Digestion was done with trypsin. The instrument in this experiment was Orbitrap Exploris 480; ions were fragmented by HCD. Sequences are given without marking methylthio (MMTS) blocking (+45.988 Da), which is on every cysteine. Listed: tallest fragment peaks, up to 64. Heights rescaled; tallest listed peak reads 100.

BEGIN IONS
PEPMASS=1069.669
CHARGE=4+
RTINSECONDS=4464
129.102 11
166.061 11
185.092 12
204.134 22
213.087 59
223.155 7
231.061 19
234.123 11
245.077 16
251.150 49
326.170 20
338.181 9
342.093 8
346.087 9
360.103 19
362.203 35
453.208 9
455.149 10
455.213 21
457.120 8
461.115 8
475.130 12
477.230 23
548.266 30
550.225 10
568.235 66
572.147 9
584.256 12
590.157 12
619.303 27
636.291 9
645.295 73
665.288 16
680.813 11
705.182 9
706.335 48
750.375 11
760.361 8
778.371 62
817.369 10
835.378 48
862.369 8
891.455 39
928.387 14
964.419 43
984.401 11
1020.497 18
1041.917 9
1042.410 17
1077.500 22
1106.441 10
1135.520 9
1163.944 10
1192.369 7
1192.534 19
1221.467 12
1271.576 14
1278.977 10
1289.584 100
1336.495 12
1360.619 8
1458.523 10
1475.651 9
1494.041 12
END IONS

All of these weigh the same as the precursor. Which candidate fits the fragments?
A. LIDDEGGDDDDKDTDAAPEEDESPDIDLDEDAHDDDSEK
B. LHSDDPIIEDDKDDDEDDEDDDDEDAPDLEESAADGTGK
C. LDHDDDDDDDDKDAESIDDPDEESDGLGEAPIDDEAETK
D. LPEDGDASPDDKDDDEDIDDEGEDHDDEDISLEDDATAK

Candidate B.

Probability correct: 99%
Labelled peaks:
ion	m/z
y1-H2O	129.102
int DP-CO	185.092
y2	204.134
int DP	213.087
a2	223.155
int DD	231.061
int ED	245.077
b2	251.150
int DPI	326.170
b3	338.181
int EDD-H2O	342.093
int DDD	346.087
int EDD	360.103
y4	362.203
b4	453.208
int HSDD	455.149
int PDLE	455.213
int DDDD	461.115
int DDDE	475.130
y5	477.230
y6	548.266
b5-H2O	550.225
b5	568.235
int PDLEE	584.256
y7	619.303
y13-H2O²⁺	636.291
y13²⁺	645.295
b6	665.288
y14²⁺	680.813
y8	706.335
a7	750.375
b7-H2O	760.361
b7	778.371
y9-H2O	817.369
y9	835.378
b15²⁺	862.369
b8	891.455
y10	964.419
b17²⁺	984.401
b9	1020.497
b18²⁺	1041.917
b18²⁺+i	1042.410
y11	1077.500
b19²⁺	1106.441
b10	1135.520
b20²⁺	1163.944
y12	1192.534
b21²⁺	1221.467
y13-H2O	1271.576
b22²⁺	1278.977
y13	1289.584
b23²⁺	1336.495
y14	1360.619
b25²⁺	1458.523
y15	1475.651
b26²⁺	1494.041